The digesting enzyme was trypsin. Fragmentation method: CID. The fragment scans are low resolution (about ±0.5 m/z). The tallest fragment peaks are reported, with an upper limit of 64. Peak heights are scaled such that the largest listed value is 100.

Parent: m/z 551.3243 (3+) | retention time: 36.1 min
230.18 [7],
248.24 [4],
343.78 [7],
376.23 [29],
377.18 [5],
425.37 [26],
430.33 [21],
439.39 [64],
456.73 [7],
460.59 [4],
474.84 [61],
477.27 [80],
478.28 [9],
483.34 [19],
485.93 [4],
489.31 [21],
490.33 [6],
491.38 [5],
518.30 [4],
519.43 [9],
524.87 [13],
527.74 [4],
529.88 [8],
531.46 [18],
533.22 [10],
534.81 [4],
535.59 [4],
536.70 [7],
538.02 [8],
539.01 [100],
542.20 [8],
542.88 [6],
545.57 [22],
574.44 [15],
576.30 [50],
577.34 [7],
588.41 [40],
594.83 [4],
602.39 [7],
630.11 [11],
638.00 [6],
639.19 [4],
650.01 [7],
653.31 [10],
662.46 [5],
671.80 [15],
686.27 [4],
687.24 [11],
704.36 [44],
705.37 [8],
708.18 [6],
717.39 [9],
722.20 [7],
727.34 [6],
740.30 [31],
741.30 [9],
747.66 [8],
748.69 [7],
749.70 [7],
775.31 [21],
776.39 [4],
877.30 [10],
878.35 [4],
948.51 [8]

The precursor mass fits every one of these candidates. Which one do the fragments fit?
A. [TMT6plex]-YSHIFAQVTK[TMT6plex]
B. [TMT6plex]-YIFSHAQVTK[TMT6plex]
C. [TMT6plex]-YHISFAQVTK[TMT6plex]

Which one? B, [TMT6plex]-YIFSHAQVTK[TMT6plex]. Matched b and y fragment ions: 14 for A, 16 for B and 14 for C.

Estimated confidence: 99%
Identified fragments: 376.23 y1; 477.27 y2; 576.30 y3; 704.36 y4; 775.31 y5; 456.73 y6^2; 653.31 b3; 740.30 b4; 877.30 b5; 439.39 b5^2; 948.51 b6; 474.84 b6^2; 539.01 b7^2; 588.41 b8^2; 687.24 y4-NH3; 430.33 b5-H2O^2; 545.57 parent-H2O^3; 377.18 y1 isotope; 577.34 y3 isotope; 705.37 y4 isotope; 741.30 b4 isotope; 776.39 y5 isotope; 878.35 b5 isotope